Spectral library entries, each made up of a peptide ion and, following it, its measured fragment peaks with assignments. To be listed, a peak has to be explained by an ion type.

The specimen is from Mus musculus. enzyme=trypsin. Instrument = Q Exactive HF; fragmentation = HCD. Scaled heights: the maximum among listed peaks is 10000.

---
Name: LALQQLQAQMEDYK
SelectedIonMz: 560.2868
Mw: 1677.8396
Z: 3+
data:
- [101.071, 7480, "imm Q"]
- [102.055, 1110, "imm E"]
- [104.053, 1071, "imm M"]
- [129.102, 10000, "y(1)-H2O"]
- [130.086, 2358, "y(1)-NH3"]
- [136.076, 4211, "imm Y"]
- [147.113, 4142, "y(1)"]
- [157.133, 3812, "a(2)"]
- [185.128, 3134, "b(2)"]
- [298.212, 1404, "b(3)"]
- [310.175, 6854, "y(2)"]
- [313.186, 1271, "int(ALQ)"]
- [370.207, 2093, "int(LQQ)"]
- [376.116, 1874, "int(MED)"]
- [409.243, 896, "b(4)-NH3"]
- [425.200, 1246, "y(3)"]
- [426.270, 1980, "b(4)"]
- [441.243, 1320, "int(ALQQ)"]
- [536.234, 1021, "y(4)-H2O"]
- [537.300, 2099, "b(5)-NH3"]
- [554.245, 1604, "y(4)"]
- [554.326, 3600, "b(5)"]
- [685.284, 3617, "y(5)"]
- [796.314, 1647, "y(6)-NH3"]
- [813.345, 1016, "y(6)"]
- [884.377, 4396, "y(7)"]
- [995.412, 1469, "y(8)-NH3"]
- [1012.442, 1030, "y(8)"]
Match probability: 99%

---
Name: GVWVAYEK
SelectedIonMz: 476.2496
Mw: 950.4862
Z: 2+
data:
- [101.107, 382, "imm K"]
- [129.102, 10000, "a(2)"]
- [130.086, 2173, "y(1)-NH3"]
- [136.075, 2324, "imm Y"]
- [147.113, 3416, "y(1)"]
- [157.097, 983, "b(2)"]
- [159.091, 4961, "imm W"]
- [207.112, 692, "int(AY-CO)"]
- [235.108, 565, "int(AY)"]
- [258.145, 762, "y(2)-H2O"]
- [258.160, 1104, "int(VW-CO)"]
- [276.154, 812, "y(2)"]
- [286.154, 759, "int(VW)"]
- [293.113, 459, "int(YE)"]
- [357.192, 706, "int(WVA)"]
- [439.220, 1274, "y(3)"]
- [510.254, 2440, "y(4)"]
- [609.324, 2013, "y(5)"]
- [795.401, 974, "y(6)"]
Match probability: 99%

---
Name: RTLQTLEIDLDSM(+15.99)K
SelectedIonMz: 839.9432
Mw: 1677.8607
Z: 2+
data:
- [101.071, 1428, "imm Q"]
- [102.055, 805, "imm E"]
- [104.053, 445, "imm M"]
- [129.102, 10000, "y(1)-H2O"]
- [130.086, 1731, "y(1)-NH3"]
- [147.113, 2186, "y(1)"]
- [230.149, 1416, "y(2)-CH4SO"]
- [241.128, 516, "b(2)-NH3"]
- [294.147, 789, "y(2)"]
- [317.181, 1486, "y(3)-CH4SO"]
- [381.180, 1405, "y(3)"]
- [432.209, 462, "y(4)-CH4SO"]
- [545.291, 981, "y(5)-CH4SO"]
- [609.289, 694, "y(5)"]
- [660.317, 601, "y(6)-CH4SO"]
- [713.427, 839, "b(6)"]
- [807.936, 5669, "parent-CH4SO^2"]
- [842.469, 1560, "b(7)"]
- [955.552, 1054, "b(8)"]
- [1070.583, 3103, "b(9)"]
- [1183.660, 678, "b(10)"]
- [1298.692, 2349, "b(11)"]
- [1385.719, 955, "b(12)"]
- [1468.751, 486, "b(13)-CH4SO"]
Match probability: 90%

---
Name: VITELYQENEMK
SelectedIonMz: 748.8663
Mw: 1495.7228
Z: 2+
data:
- [101.071, 1114, "imm Q"]
- [102.055, 1243, "imm E"]
- [129.102, 10000, "y(1)-H2O"]
- [130.086, 1262, "y(1)-NH3"]
- [136.075, 3186, "imm Y"]
- [147.113, 2847, "y(1)"]
- [185.165, 9976, "a(2)"]
- [213.159, 4468, "b(2)"]
- [278.152, 1305, "y(2)"]
- [296.197, 682, "b(3)-H2O"]
- [314.207, 1820, "b(3)"]
- [326.171, 579, "int(ITE-H2O)"]
- [344.181, 1833, "int(ITE)"]
- [373.134, 599, "int(ENE)"]
- [425.241, 1244, "b(4)-H2O"]
- [443.251, 588, "b(4)"]
- [521.237, 1219, "y(4)"]
- [632.269, 774, "y(5)-H2O"]
- [650.278, 2223, "y(5)"]
- [760.323, 538, "y(6)-H2O"]
- [761.311, 701, "y(6)-NH3"]
- [778.338, 1131, "y(6)"]
- [941.401, 4189, "y(7)"]
- [1054.482, 2385, "y(8)"]
- [1183.522, 1181, "y(9)"]
- [1284.573, 3018, "y(10)"]
Match probability: 99%

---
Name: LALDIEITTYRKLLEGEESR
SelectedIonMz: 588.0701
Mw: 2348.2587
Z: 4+
data:
- [102.055, 616, "imm E"]
- [136.075, 790, "imm Y"]
- [157.133, 10000, "a(2)"]
- [175.119, 1451, "y(1)"]
- [185.128, 5874, "b(2)"]
- [262.150, 2256, "y(2)"]
- [300.155, 1965, "int(ALD)"]
- [342.202, 571, "int(LDI)"]
- [358.161, 1444, "int(DIE)"]
- [391.193, 587, "y(3)"]
- [471.246, 1108, "int(LDIE)"]
- [577.256, 1721, "y(5)"]
- [688.295, 470, "y(6)-H2O"]
- [706.298, 764, "y(6)"]
- [740.894, 480, "y(12)^2"]
- [791.409, 670, "y(13)^2"]
- [819.382, 1048, "y(7)"]
- [847.954, 1207, "y(14)^2"]
- [912.474, 1223, "y(15)^2"]
- [1026.534, 958, "y(17)^2"]
Match probability: 99%

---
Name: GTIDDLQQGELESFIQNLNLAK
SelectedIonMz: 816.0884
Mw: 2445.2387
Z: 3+
data:
- [101.071, 1274, "imm Q"]
- [102.055, 911, "imm E"]
- [120.081, 10000, "imm F"]
- [129.102, 2864, "y(1)-H2O"]
- [130.086, 778, "y(1)-NH3"]
- [131.081, 433, "a(2)"]
- [147.112, 1490, "y(1)"]
- [200.139, 518, "y(2)-H2O"]
- [201.123, 831, "y(2)-NH3"]
- [218.149, 1268, "y(2)"]
- [254.150, 492, "b(3)-H2O"]
- [300.153, 449, "int(GEL)"]
- [331.234, 467, "y(3)"]
- [445.276, 1195, "y(4)"]
- [457.276, 442, "y(8)^2"]
- [484.203, 620, "b(5)-H2O"]
- [502.212, 456, "b(5)"]
- [558.361, 620, "y(5)"]
- [615.300, 565, "b(6)"]
- [672.400, 1294, "y(6)"]
- [783.431, 1627, "y(7)-NH3"]
- [800.462, 2351, "y(7)"]
- [853.402, 592, "b(8)-H2O"]
- [871.407, 621, "b(8)"]
- [913.551, 1691, "y(8)"]
- [1039.471, 438, "b(10)-H2O"]
- [1060.612, 617, "y(9)"]
- [1147.644, 1144, "y(10)"]
- [1276.690, 427, "y(11)"]
Match probability: 99%